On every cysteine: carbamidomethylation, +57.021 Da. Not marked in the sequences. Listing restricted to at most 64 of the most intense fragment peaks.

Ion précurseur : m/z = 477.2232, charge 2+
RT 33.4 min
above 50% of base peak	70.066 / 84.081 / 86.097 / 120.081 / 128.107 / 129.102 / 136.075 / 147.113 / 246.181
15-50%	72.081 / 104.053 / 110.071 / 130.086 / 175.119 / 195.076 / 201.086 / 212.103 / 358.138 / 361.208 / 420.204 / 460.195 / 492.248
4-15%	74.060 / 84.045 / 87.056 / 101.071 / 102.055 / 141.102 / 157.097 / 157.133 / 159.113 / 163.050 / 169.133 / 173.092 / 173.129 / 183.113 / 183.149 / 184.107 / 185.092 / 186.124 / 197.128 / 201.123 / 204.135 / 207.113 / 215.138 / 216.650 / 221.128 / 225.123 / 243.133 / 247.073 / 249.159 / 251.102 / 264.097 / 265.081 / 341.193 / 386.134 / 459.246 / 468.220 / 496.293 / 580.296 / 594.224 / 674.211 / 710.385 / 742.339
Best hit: NPSYMDVK, confident
Monoisotopic mass: 952.4324 Da | Precursor error: -0.6 ppm | Matched intensity: 51% | Cleavages seen: 6 of 7 | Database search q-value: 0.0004 | Protein's organism: Mus musculus | Precursor neutral mass: 952.432 Da | Residues the ladder does not order: S3-Y4
Annotated peaks: {"P immonium": 70.066, "V immonium": 72.081, "K-NH3 immonium": 84.081, "a1": 87.056, "M immonium": 104.053, "y1-H2O": 129.102, "y1-NH3": 130.086, "Y immonium": 136.075, "y1": 147.113, "a2": 184.107, "b2-NH3": 195.076, "b2": 212.103, "y2": 246.181, "y3": 361.208, "y7^2": 420.204, "prec-H2O^2": 468.220, "y4": 492.248, "int(PSYMD)": 594.224, "y6": 742.339}

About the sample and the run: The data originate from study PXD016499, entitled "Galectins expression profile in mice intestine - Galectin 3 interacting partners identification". Organism: Mus musculus. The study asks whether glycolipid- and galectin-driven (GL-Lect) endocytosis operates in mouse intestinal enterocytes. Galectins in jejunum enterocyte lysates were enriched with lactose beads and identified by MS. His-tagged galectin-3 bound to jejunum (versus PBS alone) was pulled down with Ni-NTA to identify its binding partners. Jejunum enterocyte lysates (Triton X-100/NP40); lactose-agarose pull-down with on-bead trypsin/LysC digestion, or Gal3-His Ni-NTA pull-down, SDS-PAGE band, in-gel digestion, StageTip desalting; nanoLC-MS/MS on Q Exactive HF-X or Orbitrap Fusion. Conditions of this sample: strain: C57BL/6; material: jejunum enterocytes. The proteins had been digested by trypsin. Fragmentation technique: HCD.